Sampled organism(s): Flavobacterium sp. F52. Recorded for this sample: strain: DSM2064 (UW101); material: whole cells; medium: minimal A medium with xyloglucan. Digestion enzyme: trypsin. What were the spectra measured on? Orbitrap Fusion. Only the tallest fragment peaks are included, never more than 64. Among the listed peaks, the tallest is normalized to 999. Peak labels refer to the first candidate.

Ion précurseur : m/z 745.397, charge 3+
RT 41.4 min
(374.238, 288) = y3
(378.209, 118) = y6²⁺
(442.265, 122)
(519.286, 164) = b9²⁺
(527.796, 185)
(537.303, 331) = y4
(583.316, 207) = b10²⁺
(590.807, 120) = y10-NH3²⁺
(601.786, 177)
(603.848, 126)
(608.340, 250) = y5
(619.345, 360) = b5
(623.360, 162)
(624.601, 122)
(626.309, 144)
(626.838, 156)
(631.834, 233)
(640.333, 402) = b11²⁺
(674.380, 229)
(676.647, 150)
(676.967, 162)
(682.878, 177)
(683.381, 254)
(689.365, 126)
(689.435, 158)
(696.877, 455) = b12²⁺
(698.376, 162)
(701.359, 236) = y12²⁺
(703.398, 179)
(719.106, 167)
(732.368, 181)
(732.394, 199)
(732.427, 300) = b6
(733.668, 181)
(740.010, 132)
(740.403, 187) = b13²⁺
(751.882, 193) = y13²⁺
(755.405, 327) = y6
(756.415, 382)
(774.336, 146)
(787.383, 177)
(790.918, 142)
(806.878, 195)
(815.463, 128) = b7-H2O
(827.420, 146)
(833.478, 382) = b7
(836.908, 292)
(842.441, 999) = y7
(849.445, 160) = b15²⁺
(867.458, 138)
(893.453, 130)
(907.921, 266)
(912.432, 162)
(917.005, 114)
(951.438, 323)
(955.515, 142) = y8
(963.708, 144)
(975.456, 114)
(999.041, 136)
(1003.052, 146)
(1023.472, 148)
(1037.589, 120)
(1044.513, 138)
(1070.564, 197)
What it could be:
1. LYKDVLTFGQNLSFAYINK [very strong]
Modifications: none; Matched intensity: 43%; Cleavages seen: 11 of 18; Observed mass: 2233.169 Da